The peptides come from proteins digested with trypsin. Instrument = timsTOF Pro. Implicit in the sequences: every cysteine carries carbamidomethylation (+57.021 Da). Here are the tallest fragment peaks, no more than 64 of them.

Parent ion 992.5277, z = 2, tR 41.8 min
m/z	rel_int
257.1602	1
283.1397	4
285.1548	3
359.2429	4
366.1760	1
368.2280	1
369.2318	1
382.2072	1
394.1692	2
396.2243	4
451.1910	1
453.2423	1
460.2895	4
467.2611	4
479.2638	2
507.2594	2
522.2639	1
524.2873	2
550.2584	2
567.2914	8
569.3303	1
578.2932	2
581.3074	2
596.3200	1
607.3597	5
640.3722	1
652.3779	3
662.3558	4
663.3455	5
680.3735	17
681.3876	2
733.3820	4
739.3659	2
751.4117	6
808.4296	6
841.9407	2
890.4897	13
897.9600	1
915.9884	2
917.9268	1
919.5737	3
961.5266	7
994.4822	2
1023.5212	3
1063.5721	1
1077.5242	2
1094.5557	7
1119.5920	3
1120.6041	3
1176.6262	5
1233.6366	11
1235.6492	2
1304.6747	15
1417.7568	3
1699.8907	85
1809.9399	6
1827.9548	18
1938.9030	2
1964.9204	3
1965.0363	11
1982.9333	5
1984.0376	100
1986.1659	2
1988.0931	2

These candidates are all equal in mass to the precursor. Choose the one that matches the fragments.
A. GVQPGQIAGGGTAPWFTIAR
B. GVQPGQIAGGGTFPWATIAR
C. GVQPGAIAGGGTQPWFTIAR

Choice A, GVQPGQIAGGGTAPWFTIAR. How many b and y ions match? 21 for A, 18 for B and 15 for C.

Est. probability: 0.99
What each peak is: 257.1602 a3 | 283.1397 internal QPG | 285.1548 b3 | 359.2429 y3 | 382.2072 b4 | 396.2243 internal PGQI | 460.2895 y4 | 467.2611 internal PGQIA | 524.2873 internal PGQIAG | 550.2584 b6-NH3 | 567.2914 b6 | 607.3597 y5 | 652.3779 a7 | 662.3558 b7-H2O | 663.3455 b7-NH3 | 680.3735 b7 | 751.4117 b8 | 808.4296 b9 | 841.9407 y17-NH3^2 | 890.4897 y7 | 961.5266 y8 | 1023.5212 b12 | 1077.5242 b13-NH3 | 1094.5557 b13 | 1119.5920 y10 | 1120.6041 y10 iso1 | 1176.6262 y11 | 1233.6366 y12 | 1304.6747 y13 | 1417.7568 y14 | 1699.8907 y17 | 1809.9399 b19 | 1827.9548 y18 | 1984.0376 parent